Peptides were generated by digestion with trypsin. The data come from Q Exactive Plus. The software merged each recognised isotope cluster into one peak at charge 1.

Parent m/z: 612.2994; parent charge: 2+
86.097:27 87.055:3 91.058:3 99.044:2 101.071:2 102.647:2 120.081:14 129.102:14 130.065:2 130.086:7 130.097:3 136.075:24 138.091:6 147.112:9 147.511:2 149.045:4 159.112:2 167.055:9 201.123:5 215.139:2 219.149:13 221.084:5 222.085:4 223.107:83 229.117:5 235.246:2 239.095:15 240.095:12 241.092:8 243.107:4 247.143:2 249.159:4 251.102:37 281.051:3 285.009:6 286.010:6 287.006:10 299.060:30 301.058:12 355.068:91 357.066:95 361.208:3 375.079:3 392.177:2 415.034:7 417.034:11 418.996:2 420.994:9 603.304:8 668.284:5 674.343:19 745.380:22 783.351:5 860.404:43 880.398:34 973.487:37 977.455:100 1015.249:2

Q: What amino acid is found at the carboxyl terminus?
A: The residue is lysine (K).

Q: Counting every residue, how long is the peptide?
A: The peptide has 11 residues.

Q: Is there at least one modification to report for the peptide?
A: No modification to report.

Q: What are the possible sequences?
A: SYLDAANQVDK (confidence 99%)

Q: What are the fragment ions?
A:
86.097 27 imm(L/I)
87.055 3 imm(N)
91.058 3 unassigned
99.044 2 unassigned
101.071 2 imm(Q)
102.647 2 unassigned
120.081 14 unassigned
129.102 14 y1-H2O
130.065 2 unassigned
130.086 7 y1-NH3
130.097 3 unassigned
136.075 24 imm(Y)
138.091 6 unassigned
147.112 9 y1
147.511 2 unassigned
149.045 4 unassigned
159.112 2 unassigned
167.055 9 unassigned
201.123 5 unassigned
215.139 2 unassigned
219.149 13 unassigned
221.084 5 unassigned
222.085 4 unassigned
223.107 83 a2
229.117 5 unassigned
235.246 2 unassigned
239.095 15 unassigned
240.095 12 unassigned
241.092 8 unassigned
243.107 4 unassigned
247.143 2 unassigned
249.159 4 unassigned
251.102 37 b2
281.051 3 unassigned
285.009 6 unassigned
286.010 6 unassigned
287.006 10 unassigned
299.060 30 unassigned
301.058 12 unassigned
355.068 91 unassigned
357.066 95 unassigned
361.208 3 y3
375.079 3 unassigned
392.177 2 int(YLD)
415.034 7 unassigned
417.034 11 unassigned
418.996 2 unassigned
420.994 9 unassigned
603.304 8 y5
668.284 5 unassigned
674.343 19 y6
745.380 22 y7
783.351 5 unassigned
860.404 43 y8
880.398 34 unassigned
973.487 37 y9
977.455 100 unassigned
1015.249 2 unassigned

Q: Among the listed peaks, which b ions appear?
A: b2.